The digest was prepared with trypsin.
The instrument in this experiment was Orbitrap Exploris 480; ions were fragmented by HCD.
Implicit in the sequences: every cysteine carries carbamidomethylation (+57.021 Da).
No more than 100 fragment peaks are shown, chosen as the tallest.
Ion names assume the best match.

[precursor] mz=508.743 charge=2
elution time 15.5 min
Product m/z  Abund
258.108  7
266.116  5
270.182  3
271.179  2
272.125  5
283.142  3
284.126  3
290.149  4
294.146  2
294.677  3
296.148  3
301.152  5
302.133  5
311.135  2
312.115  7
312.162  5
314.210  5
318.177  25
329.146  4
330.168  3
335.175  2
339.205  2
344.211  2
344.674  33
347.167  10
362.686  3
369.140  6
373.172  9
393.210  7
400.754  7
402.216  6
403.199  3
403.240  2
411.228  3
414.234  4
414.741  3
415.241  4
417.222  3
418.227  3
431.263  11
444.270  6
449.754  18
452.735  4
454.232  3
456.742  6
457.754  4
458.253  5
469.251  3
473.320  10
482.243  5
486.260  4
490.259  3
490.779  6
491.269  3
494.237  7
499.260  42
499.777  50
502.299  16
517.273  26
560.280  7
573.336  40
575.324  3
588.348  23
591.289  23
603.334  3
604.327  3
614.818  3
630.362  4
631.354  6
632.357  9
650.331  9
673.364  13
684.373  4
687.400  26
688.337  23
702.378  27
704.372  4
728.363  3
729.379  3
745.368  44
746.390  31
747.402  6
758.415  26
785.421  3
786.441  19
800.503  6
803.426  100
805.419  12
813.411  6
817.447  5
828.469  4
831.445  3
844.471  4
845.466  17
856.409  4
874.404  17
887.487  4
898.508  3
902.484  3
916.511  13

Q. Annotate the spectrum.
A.
mz,ion
290.149,y2
347.167,y3
494.237,y4
591.289,y5
296.148,y5^2
688.337,y6
344.674,y6^2
745.368,y7
874.404,y8
272.125,b3
329.146,b4
311.135,b4-H2O
301.152,a4

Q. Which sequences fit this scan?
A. AAEGPPFGDR - almost certain, 99%
Likely co-fragmented peptide: VLTEAAINGK [z=2] - b3 314.210, y3 318.177, y4 431.263, y5 502.299, y6 573.336, y7 702.378, y8 803.426, y9 916.511